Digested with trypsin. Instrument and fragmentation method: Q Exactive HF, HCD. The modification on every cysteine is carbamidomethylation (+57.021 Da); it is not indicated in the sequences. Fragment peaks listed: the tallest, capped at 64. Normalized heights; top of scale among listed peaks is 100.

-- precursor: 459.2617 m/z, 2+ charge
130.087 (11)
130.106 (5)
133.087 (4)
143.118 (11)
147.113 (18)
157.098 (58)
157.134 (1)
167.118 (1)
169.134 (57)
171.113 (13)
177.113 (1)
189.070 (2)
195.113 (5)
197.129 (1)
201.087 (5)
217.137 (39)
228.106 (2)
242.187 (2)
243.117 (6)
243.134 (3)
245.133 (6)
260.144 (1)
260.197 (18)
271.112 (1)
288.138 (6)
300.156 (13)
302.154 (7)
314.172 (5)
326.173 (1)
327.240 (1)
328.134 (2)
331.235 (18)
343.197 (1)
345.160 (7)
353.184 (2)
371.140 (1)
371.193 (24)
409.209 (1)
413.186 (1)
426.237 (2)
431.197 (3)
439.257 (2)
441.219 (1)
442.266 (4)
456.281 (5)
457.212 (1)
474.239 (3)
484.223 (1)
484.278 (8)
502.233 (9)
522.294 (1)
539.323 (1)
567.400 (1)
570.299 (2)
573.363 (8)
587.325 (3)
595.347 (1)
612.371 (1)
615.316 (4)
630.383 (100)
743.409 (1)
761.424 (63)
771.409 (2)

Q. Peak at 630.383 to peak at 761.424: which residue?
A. Spacing 131.041 -> methionine (M), residue mass 131.040.

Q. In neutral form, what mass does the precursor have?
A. With 1.00728 as the proton mass, (m/z − 1.00728) × 2 = 916.509 Da.

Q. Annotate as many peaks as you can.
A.
y1 +K	147.11
y2 +L	260.20
y3 +A	331.24
y5 +LE	573.36
y6 +G	630.38
y7 +M	761.42
b1 +[Carbamyl]-L	157.10
b2 +M	288.14
b3 +G	345.16
b7	771.41
y1-NH3	130.09
y2-H2O	242.19
y4-H2O	442.27
y6-H2O	612.37
y7-H2O	743.41
a2	260.14
internal GL-CO	143.12
internal GL	171.11
internal MG	189.07
internal EA	201.09
internal LE	243.13
internal GLE	300.16
internal MGL	302.15
internal LEA	314.17
internal GLEA	371.19
internal MGLE	431.20

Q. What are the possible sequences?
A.
1) [Carbamyl]-LMGLEALK: 85%
2) other: 15%

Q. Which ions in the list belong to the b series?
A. b1, b2, b3 and b7.